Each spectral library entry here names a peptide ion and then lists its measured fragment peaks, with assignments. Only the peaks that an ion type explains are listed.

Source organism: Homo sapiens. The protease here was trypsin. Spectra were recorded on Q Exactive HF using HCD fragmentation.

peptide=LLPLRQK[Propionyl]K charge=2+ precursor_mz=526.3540
84.082; 12 "immonium K-NH3"
86.097; 36 "immonium L/I"
129.103; 7 "y1-H2O"
130.087; 1 "y1-NH3"
147.114; 4 "y1"
199.181; 38 "a2"
227.177; 9 "b2"
331.235; 1 "y2"
404.757; 7 "y6-NH3 2+"
413.270; 100 "y6 2+"
469.813; 10 "y7 2+"
615.396; 2 "y4"
679.427; 3 "internal PLRQK[Propionyl]"
728.481; 3 "y5"
808.511; 4 "y6-NH3"
825.534; 57 "y6"
Probability: 0.90

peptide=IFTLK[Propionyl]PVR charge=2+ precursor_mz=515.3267
72.082; 31 "immonium V"
86.097; 100 "immonium L/I"
120.081; 37 "immonium F"
169.133; 3 "internal PV-CO"
175.119; 19 "y1"
187.144; 9 "internal TL-CO"
197.128; 4 "internal PV"
215.139; 3 "internal TL"
233.165; 35 "a2"
249.123; 3 "internal FT"
261.162; 12 "b2"
270.218; 18 "internal LK[Propionyl]-CO"
298.213; 9 "internal LK[Propionyl]"
334.727; 5 "y5 2+"
344.199; 6 "b3-H2O"
354.214; 5 "y3-NH3"
362.207; 4 "b3"
371.242; 23 "y3"
449.780; 8 "y7-H2O 2+"
555.363; 26 "y4"
668.447; 18 "y5"
769.496; 65 "y6"
898.549; 4 "y7-H2O"
916.562; 16 "y7"
Probability: 0.90

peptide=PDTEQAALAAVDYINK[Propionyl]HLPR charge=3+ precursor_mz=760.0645
175.119; 56 "y1"
185.092; 26 "a2"
213.088; 51 "b2"
256.167; 23 "internal AAL"
272.173; 100 "y2"
296.125; 11 "b3-H2O"
314.136; 27 "b3"
327.204; 14 "internal AALA"
385.258; 33 "y3"
425.169; 15 "b4-H2O"
443.177; 26 "b4"
522.314; 28 "y4"
548.817; 20 "y8 2+"
549.315; 21 "internal INK[Propionyl]H"
571.239; 19 "b5"
606.327; 14 "y9 2+"
642.276; 20 "b6"
691.383; 11 "y11 2+"
713.308; 23 "b7"
726.901; 13 "y12 2+"
727.398; 14 "y12 2+ isotope"
820.483; 69 "y6"
826.402; 18 "b8"
854.484; 25 "y15 2+"
879.424; 12 "b9-H2O"
897.442; 11 "b9"
933.568; 28 "y7"
968.474; 16 "b10"
1096.634; 46 "y8"
1211.659; 67 "y9"
1310.725; 29 "y10"
1381.760; 43 "y11"
1452.804; 34 "y12"
1565.882; 15 "y13"
Probability: 0.90

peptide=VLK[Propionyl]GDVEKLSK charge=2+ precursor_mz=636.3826
129.103; 20 "y1-H2O"
130.087; 6 "y1-NH3"
147.113; 15 "y1"
185.165; 67 "a2"
213.160; 25 "b2"
216.135; 6 "y2-H2O"
234.145; 22 "y2"
240.136; 5 "internal EK-H2O"
242.152; 4 "internal K[Propionyl]G"
258.146; 2 "internal EK"
298.212; 9 "internal LK[Propionyl]"
347.229; 11 "y3"
357.177; 11 "internal K[Propionyl]GD"
379.273; 3 "b3-H2O"
397.282; 28 "b3"
401.171; 6 "internal GDVE"
454.304; 2 "b4"
456.248; 3 "internal K[Propionyl]GDV"
470.264; 2 "internal LK[Propionyl]GD"
475.325; 13 "y4"
521.304; 4 "y9-H2O 2+"
530.307; 84 "y9 2+"
586.849; 43 "y10 2+"
604.366; 11 "y5"
703.438; 14 "y6"
797.442; 2 "b7"
818.465; 10 "y7"
857.480; 6 "y8-H2O"
875.485; 100 "y8"
1059.607; 67 "y9"
1172.700; 5 "y10"
Probability: 0.90

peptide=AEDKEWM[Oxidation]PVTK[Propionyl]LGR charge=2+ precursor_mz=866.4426
173.093; 8 "a2"
175.119; 17 "y1"
183.077; 3 "b2-H2O"
201.088; 8 "b2"
232.141; 9 "y2"
316.115; 6 "b3"
345.223; 7 "y3"
355.160; 7 "internal EDK-H2O"
373.174; 6 "internal EDK"
426.200; 3 "b4-H2O"
444.211; 12 "b4"
529.346; 6 "y4"
545.257; 3 "a5"
555.242; 16 "b5-H2O"
573.253; 32 "b5"
630.395; 12 "y5"
676.886; 4 "y11-CH4SO 2+"
708.885; 6 "y11 2+"
734.403; 3 "y12-CH4SO 2+"
734.899; 3 "y12-CH4SO 2+ isotope"
766.398; 8 "y12 2+"
809.487; 3 "y7-NH3"
826.517; 100 "y7"
834.443; 26 "precursor-CH4SO 2+"
842.366; 18 "b7-CH4SO"
906.363; 9 "b7"
909.554; 29 "y8-CH4SO"
973.549; 21 "y8"
1095.632; 46 "y9-CH4SO"
1159.631; 24 "y9"
1224.676; 23 "y10-CH4SO"
1288.675; 16 "y10"
Probability: 0.90